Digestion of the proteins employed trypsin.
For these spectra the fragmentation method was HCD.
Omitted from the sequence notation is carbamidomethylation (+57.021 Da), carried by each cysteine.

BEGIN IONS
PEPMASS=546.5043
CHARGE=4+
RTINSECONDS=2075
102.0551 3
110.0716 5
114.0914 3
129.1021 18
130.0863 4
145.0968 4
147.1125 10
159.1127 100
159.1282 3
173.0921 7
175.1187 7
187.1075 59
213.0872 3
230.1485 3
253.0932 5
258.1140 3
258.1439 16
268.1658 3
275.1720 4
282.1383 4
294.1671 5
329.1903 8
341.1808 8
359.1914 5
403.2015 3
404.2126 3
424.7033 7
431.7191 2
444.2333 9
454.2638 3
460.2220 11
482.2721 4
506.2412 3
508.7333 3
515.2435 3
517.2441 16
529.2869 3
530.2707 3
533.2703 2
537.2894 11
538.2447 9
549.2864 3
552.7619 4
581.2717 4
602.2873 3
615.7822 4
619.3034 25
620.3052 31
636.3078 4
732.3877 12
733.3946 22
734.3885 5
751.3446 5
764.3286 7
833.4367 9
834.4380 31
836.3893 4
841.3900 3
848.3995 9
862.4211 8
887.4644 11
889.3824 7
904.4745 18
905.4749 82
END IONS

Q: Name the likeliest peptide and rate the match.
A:
#1 HRPGDIENNAGSSPDSATTEK - secure

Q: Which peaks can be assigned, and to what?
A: 147.1125 y1 | 549.2864 y5 | 751.3446 y7 | 848.3995 y8 | 424.7033 y8^2 | 294.1671 b2 | 282.1383 b5^2 | 403.2015 b7^2 | 460.2220 b8^2 | 517.2441 b9^2 | 552.7619 b10^2 | 581.2717 b11^2 | 129.1021 y1-H2O | 130.0863 y1-NH3 | 258.1439 y2-H2O | 359.1914 y3-H2O | 187.1075 b3-H2O^2 | 508.7333 b9-NH3^2 | 615.7822 b12-H2O^2 | 102.0551 imm. E | 110.0716 imm. H
Probably mixed in: SVATISQEQK, charge 2, m/z 545.79; its peaks: 275.1720 y2 | 404.2126 y3 | 619.3034 y5 | 732.3877 y6 | 833.4367 y7 | 904.4745 y8